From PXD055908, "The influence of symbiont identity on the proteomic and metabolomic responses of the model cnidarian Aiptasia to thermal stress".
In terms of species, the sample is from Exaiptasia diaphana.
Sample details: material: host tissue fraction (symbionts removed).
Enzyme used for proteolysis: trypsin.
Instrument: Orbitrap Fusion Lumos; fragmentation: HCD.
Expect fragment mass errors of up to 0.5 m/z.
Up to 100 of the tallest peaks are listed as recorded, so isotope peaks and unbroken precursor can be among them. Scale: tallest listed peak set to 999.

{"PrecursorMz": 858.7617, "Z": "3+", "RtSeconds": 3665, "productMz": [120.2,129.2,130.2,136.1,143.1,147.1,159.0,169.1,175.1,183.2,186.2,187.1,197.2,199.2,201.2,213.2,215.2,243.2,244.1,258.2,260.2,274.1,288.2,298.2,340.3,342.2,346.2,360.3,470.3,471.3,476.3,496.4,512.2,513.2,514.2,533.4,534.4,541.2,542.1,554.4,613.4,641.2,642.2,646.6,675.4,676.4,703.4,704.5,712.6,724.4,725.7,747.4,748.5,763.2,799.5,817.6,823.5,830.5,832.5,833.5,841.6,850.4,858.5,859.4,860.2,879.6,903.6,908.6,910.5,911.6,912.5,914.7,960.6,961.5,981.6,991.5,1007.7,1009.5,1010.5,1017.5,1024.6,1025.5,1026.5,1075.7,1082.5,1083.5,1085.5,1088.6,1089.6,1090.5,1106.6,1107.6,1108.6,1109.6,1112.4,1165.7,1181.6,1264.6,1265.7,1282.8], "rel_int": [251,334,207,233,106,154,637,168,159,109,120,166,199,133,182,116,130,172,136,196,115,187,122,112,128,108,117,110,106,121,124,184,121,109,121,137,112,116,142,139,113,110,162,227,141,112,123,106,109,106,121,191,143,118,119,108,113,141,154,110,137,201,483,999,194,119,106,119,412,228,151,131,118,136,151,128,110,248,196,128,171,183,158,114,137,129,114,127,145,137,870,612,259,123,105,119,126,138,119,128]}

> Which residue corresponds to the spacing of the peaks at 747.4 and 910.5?
The interval measures 163.1 and matches tyrosine (Y), residue mass 163.1.

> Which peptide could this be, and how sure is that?
TGDPNKPDSLGVTWPVYTLEEQK
Reliability: almost certain
Close rivals: none found

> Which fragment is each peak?
- 129.2: y1-H2O
- 136.1: imm(Y)
- 147.1: y1
- 274.1: b3
- 613.4: b6
- 747.4: y6
- 910.5: y7
- 911.6: y7 M+1
- 914.7: b17++
- 981.6: y17++
- 991.5: y8-H2O
- 1009.5: y8
- 1010.5: y8 M+1
- 1025.5: b10
- 1082.5: b11
- 1088.6: y9-H2O
- 1089.6: y9-NH3
- 1106.6: y9
- 1107.6: y9 M+1
- 1181.6: b12
- 1264.6: b13-H2O
- 1265.7: b13-H2O M+1